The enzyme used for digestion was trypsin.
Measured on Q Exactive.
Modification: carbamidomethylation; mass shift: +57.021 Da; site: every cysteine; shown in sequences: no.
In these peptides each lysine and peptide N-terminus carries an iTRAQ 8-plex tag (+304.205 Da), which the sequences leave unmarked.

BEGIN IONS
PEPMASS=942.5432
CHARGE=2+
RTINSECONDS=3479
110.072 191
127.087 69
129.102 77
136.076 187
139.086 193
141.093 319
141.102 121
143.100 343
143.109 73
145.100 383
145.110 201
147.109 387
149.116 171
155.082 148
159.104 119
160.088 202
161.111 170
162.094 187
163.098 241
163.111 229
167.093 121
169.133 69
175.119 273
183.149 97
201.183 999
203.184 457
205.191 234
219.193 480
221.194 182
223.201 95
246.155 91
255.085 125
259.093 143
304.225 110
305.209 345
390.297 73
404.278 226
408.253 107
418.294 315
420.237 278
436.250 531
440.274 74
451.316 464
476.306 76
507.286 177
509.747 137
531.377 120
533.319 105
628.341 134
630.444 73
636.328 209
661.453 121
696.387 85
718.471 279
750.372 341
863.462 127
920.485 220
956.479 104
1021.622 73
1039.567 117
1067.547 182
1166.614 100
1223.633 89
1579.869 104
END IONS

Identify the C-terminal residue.
It is lysine (K).

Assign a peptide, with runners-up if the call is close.
MAENLGFVGPLK 99%

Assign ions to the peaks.
305.21 (whole tag), 408.25 (a1), 436.25 (b1), 451.32 (y1), 507.29 (b2), 636.33 (b3), 661.45 (y3), 718.47 (y4), 750.37 (b4), 863.46 (b5), 920.49 (b6), 1021.62 (y7), 1067.55 (b7), 1166.61 (b8), 1223.63 (b9)

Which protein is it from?
Succinate--CoA ligase [GDP-forming] subunit beta, mitochondrial (SUCLG2, Q96I99), residues 207 to 218.

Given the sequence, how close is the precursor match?
By calculation the m/z is 942.5473, which means an error of -4.3 ppm.